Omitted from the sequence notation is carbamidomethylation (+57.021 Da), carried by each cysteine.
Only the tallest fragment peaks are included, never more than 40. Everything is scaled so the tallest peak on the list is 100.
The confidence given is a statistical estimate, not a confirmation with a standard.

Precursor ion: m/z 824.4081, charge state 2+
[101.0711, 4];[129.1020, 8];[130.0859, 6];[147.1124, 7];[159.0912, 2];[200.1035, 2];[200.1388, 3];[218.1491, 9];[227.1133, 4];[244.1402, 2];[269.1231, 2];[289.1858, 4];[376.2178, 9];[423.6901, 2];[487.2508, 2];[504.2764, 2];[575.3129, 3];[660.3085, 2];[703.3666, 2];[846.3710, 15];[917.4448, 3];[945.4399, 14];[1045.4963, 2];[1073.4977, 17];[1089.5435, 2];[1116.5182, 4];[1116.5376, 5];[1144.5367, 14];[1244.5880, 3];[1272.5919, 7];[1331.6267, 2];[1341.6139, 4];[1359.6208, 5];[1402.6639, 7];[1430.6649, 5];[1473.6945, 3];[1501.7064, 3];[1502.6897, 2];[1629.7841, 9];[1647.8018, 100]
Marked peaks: 147.1124 [y1] | 218.1491 [y2] | 289.1858 [y3] | 376.2178 [y4] | 504.2764 [y5] | 575.3129 [y6] | 703.3666 [y7] | 1089.5435 [y11] | 244.1402 [b2] | 660.3085 [b5] | 846.3710 [b7] | 423.6901 [b7++] | 945.4399 [b8] | 1073.4977 [b9] | 1144.5367 [b10] | 1272.5919 [b11] | 1359.6208 [b12] | 1430.6649 [b13] | 1501.7064 [b14] | 129.1020 [y1-H2O] | 130.0859 [y1-NH3] | 200.1388 [y2-H2O] | 487.2508 [y5-NH3] | 227.1133 [b2-NH3] | 1341.6139 [b12-H2O] | 917.4448 [a8] | 1045.4963 [a9] | 1116.5376 [a10] | 1331.6267 [a12] | 1402.6639 [a13] | 1473.6945 [a14] | 1647.8018 [parent] | 200.1035 [QA internal] | 101.0711 [imm(Q)] | 159.0912 [imm(W)]
Likeliest peptide: SRWETGEVQAQSAAK (confidence 0.99)
Theoretical neutral mass: 1646.8012 Da
Mass error: +0.2 ppm
Taxon: Homo sapiens
Precursor neutral mass: 1646.802 Da

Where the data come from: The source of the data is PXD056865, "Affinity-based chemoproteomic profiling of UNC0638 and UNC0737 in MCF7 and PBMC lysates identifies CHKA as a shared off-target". The sample under study is from Homo sapiens. Sample details: strain: peripheral blood mononuclear cells; material: whole cell lysate; extract: affinity pull-down on immobilised UNC0965 (biotinylated UNC0638). Enzyme used for proteolysis: trypsin. Spectrometer: Q Exactive. The software merged each recognised isotope cluster into one peak at charge 1.